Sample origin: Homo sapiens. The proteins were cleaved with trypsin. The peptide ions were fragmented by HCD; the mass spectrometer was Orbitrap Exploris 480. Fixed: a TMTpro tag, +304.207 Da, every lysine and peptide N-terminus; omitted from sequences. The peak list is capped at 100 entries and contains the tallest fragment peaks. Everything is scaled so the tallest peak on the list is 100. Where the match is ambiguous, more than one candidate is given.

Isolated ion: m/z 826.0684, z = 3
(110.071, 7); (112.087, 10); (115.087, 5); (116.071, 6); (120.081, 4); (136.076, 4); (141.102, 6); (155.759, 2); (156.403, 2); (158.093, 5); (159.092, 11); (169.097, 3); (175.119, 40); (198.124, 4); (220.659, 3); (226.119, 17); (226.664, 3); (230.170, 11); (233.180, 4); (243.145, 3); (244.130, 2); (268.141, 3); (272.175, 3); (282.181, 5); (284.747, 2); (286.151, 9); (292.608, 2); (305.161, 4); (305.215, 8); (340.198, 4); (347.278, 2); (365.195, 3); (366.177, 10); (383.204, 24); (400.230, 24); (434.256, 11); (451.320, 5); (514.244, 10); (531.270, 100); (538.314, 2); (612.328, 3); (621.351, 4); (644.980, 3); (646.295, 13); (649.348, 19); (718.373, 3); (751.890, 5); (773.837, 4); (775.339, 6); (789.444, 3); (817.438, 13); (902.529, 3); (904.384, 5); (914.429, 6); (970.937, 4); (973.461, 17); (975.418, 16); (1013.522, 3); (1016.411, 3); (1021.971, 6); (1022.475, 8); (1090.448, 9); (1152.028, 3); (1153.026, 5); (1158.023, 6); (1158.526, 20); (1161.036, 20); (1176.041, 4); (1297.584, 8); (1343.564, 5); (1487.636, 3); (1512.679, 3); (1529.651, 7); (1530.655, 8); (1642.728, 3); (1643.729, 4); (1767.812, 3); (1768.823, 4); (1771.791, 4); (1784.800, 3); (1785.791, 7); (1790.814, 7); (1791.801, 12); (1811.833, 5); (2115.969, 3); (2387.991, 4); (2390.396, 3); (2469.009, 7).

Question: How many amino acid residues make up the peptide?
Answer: 18 amino acid residues.

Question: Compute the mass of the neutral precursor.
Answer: The neutral mass is 2475.183 Da, from (m/z − 1.00728) × 3.

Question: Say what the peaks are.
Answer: 175.119 -> y1 | 400.230 -> y3 | 531.270 -> y4 | 646.295 -> y5 | 775.339 -> y6 | 904.384 -> y7 | 975.418 -> y8 | 1090.448 -> y9 | 773.837 -> y12^2 | 914.429 -> y15^2 | 1021.971 -> y17^2 | 434.256 -> b1 | 649.348 -> b3 | 817.438 -> b5 | 973.461 -> b14^2 | 158.093 -> y1-NH3 | 286.151 -> y2-NH3 | 383.204 -> y3-NH3 | 514.244 -> y4-NH3 | 1343.564 -> y11-NH3 | 1529.651 -> y12-NH3 | 1642.728 -> y13-NH3 | 621.351 -> a3 | 789.444 -> a5 | 141.102 -> internal-PA-CO | 169.097 -> internal-PA | 198.124 -> internal-QP-CO | 226.119 -> internal-QP | 282.181 -> internal-PAI | 112.087 -> imm. R-NH3 | 159.092 -> imm. W | 305.215 -> whole tag | 1022.475 -> y17^2+i | 1530.655 -> y12-NH3+i | 1643.729 -> y13-NH3+i

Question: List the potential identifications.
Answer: ESQPAIWNRDAEEDMPQR (confidence 99%)